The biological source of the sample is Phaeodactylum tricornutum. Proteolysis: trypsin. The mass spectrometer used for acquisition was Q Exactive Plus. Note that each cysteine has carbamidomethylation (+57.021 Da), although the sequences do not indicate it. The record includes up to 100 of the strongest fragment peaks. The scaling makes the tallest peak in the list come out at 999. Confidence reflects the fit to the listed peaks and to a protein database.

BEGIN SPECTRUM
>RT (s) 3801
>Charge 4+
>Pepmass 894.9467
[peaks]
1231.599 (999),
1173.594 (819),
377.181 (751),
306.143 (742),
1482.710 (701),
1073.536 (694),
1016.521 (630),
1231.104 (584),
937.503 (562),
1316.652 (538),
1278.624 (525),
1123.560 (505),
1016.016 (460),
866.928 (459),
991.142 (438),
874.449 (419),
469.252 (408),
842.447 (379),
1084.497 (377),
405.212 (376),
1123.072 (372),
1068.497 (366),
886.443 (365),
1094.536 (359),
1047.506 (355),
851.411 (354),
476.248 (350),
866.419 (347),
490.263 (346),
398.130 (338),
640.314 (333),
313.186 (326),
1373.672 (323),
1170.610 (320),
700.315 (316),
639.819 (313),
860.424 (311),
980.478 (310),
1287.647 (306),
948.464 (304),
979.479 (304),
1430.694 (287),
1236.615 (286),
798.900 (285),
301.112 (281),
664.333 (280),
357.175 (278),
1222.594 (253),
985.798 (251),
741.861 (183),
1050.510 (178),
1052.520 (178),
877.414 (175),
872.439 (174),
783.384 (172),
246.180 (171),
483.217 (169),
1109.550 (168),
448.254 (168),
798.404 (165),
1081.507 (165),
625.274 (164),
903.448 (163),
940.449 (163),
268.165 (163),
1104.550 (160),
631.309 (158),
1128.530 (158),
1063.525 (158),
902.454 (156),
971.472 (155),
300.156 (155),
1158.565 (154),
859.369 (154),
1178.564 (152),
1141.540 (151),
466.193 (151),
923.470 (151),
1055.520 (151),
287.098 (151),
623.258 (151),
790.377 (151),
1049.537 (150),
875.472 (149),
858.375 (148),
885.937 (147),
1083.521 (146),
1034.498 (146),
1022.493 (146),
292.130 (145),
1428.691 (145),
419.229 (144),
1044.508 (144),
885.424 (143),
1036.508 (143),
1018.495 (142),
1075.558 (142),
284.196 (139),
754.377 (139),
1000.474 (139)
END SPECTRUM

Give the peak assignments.
246.18 (y2+ +VK), 937.50 (y8+), 469.25 (y8++), 1052.52 (y9+ +D), 1278.62 (y11+ +PE), 639.82 (y11++), 1482.71 (y13+ +GF), 741.86 (y13++), 798.40 (y14++ +L), 866.93 (y15++ +H), 923.47 (y16++ +L), 1016.02 (y18++ +AN), 1073.54 (y19++ +D), 1123.07 (y20++ +V), 1173.59 (y21++ +T), 1231.10 (y22++ +D), 1287.65 (y23++ +L), 1430.69 (y26++ +DNG), 1034.50 (y28+++ +LQ), 405.21 (b4+), 476.25 (b5+ +A), 1231.60 (b12+), 631.31 (y11-NH3++), 1222.59 (y22-NH3++), 1141.54 (b22-NH3++), 448.25 (a5+), 287.10 (int(DNG)), 301.11 (int(DAN)), 306.14 (int(AAY)), 313.19 (int(ALQ)), 357.18 (int(LQD)), 377.18 (int(AAYA)), 419.23 (int(AYAL)), 798.90 (y14++ iso1), 1016.52 (y18++ iso1)

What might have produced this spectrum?
VAAYALQDNGLDTVDANLHLGFPEDSREYGVVK (99%)

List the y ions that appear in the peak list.
y2, y8, y9, y11, y13, y14, y15, y16, y18, y19, y20, y21, y22, y23, y26 and y28.

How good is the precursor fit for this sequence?
Compared with the calculated m/z (894.9456), the error amounts to +1.2 ppm.

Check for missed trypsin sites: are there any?
n = 1; after R27.